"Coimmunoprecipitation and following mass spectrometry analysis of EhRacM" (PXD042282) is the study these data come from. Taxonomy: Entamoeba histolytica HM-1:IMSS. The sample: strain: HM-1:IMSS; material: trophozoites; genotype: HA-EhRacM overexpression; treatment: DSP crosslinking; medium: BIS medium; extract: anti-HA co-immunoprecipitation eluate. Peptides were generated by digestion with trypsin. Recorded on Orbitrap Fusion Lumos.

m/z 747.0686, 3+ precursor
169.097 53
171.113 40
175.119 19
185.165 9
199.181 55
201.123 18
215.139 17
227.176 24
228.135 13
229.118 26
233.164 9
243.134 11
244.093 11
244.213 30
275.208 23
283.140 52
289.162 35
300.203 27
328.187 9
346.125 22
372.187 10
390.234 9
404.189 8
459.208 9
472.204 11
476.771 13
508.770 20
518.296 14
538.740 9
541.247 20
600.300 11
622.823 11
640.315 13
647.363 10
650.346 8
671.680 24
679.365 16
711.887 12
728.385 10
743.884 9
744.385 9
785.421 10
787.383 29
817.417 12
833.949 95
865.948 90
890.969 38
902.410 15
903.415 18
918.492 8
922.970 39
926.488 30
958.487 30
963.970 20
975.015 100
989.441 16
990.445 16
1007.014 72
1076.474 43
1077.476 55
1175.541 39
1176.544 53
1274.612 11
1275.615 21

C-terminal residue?
R, arginine.

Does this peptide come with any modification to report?
Yes. To be listed: oxidation on M19.

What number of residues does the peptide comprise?
Its length is 20 residues.

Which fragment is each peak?
175.119: y1
508.770: y9²⁺
622.823: y11²⁺
679.365: y12²⁺
743.884: y13²⁺
817.417: y14²⁺
865.948: y15²⁺
922.970: y16²⁺
958.487: y17²⁺
1007.014: y18²⁺
671.680: y18³⁺
227.176: b2
476.771: y9-CH4SO²⁺
647.363: y12-CH4SO²⁺
711.887: y13-CH4SO²⁺
785.421: y14-CH4SO²⁺
833.949: y15-CH4SO²⁺
890.969: y16-CH4SO²⁺
926.488: y17-CH4SO²⁺
975.015: y18-CH4SO²⁺
199.181: a2
283.140: internal PAN
744.385: y13²⁺ 13C

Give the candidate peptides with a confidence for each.
ILPANPFEILDRPGVGEVM[Oxidation]R (confidence 99%)
Further peaks fit a co-eluting peptide: GILGYTEDLVVSSDFVHDNR/3 at m/z 746.03, with b2 171.113, y2 289.162, y3 404.189, y4 541.247, y5 640.315, y6 787.383, y7 902.410, y8 989.441, y9 1076.474, y10 1175.541, y11 1274.612